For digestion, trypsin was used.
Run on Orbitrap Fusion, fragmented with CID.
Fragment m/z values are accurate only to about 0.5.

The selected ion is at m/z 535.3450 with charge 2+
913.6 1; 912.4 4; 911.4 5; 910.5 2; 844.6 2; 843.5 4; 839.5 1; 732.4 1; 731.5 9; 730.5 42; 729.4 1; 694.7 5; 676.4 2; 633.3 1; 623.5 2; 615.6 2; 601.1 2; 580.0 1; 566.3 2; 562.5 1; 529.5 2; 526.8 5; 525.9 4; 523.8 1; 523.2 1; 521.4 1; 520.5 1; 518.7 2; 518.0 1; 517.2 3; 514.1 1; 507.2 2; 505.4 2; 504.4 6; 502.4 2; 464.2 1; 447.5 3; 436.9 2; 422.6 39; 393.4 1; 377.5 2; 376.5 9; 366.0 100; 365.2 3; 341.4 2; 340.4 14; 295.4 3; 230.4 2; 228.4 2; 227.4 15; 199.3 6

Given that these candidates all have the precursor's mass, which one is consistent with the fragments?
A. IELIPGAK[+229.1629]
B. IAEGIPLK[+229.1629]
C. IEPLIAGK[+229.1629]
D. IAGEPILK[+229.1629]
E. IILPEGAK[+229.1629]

Answer: E (IILPEGAK[+229.1629]). Matched ions (b and y): 7 for A, 2 for B, 7 for C, 2 for D and 14 for E.

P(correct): 0.99
Peak annotations: 199.3 -> a2+, 227.4 -> b2+, 340.4 -> b3+, 366.0 -> y5++, 376.5 -> y1+, 377.5 -> y1+ 13C, 422.6 -> y6++, 447.5 -> y2+, 504.4 -> y3+, 505.4 -> y3+ 13C, 676.4 -> b7-H2O+, 694.7 -> b7+, 730.5 -> y5+, 731.5 -> y5+ 13C, 843.5 -> y6+, 844.6 -> y6+ 13C